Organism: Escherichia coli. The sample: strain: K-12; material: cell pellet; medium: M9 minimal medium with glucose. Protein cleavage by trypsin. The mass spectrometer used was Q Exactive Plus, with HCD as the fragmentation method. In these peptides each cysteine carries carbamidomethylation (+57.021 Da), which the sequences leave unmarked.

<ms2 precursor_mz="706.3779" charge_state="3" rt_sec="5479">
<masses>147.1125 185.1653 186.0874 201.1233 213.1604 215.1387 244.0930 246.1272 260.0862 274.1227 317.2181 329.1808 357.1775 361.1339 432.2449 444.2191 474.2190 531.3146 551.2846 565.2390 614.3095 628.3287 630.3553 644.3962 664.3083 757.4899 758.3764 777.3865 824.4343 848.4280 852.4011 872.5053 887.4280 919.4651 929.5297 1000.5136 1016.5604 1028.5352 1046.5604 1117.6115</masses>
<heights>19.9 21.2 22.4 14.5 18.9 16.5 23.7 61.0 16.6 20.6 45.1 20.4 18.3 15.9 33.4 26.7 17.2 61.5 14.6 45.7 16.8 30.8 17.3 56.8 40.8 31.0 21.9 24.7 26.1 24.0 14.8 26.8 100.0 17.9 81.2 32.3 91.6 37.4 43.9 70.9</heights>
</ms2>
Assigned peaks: y1 +K at 147.1125, y3 +GL at 317.2181, y4 +D at 432.2449, y5 +V at 531.3146, y6 +I at 644.3962, y7 +L at 757.4899, y8 +D at 872.5053, y9 +G at 929.5297, y10 +S at 1016.5604, y11 +T at 1117.6115, b2 +CI at 274.1227, b7 at 887.4280, b7^2 at 444.2191, b8 +I at 1000.5136, b9^2 +T at 551.2846, b11-H2O^2 at 614.3095, a2 at 246.1272, int IV-CO at 185.1653, int IV at 213.1604, int IT at 215.1387, int SGD at 260.0862, int TSGD at 361.1339
Rank 1: CINKLEEITSGDLIVDGLK
Probability: 0.99
Lower-ranked matches: -
PTMs: only the fixed ones
Theoretical neutral mass: 2116.1086 Da
Mass error: +1.6 ppm
Matched intensity: 66%
Backbone bonds with an ion: 12 of 18
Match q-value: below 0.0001
Source protein: Glutamine transport ATP-binding protein GlnQ (glnQ, P10346)
Measured neutral mass: 2116.112 Da
Order taken from the database: C1-I2, N3-E7, G17-L18